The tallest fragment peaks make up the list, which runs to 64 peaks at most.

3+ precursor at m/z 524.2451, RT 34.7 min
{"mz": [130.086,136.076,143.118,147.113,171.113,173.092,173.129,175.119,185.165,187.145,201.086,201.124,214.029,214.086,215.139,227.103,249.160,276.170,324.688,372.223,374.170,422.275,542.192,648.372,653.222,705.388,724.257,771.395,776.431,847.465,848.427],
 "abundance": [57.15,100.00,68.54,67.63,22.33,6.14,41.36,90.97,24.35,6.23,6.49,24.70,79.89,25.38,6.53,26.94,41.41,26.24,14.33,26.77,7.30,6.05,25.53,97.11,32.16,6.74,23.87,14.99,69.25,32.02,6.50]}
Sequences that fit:
1. FM[Oxidation]DDQAAGAPEFKK [90%]
Modified residues: oxidation on M2 | Elemental formula: C69H103N17O23S | Intensity explained: 38% | Cleavages seen: 6 of 13 | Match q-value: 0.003 | Neutral mass: 1569.713 Da
Interpreted peaks: y1-NH3 (130.086), y1 (147.113), y5^2 (324.688), int PEF (374.170), y3 (422.275), y5 (648.372), b5 (653.222), b6 (724.257), y7 (776.431), y8 (847.465)

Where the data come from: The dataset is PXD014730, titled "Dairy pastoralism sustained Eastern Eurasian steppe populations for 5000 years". Sample details: organism: Homo sapiens (ancient); material: dental calculus; extract: demineralized, SP3 protein extraction. The digestion used trypsin. The instrument was Q Exactive.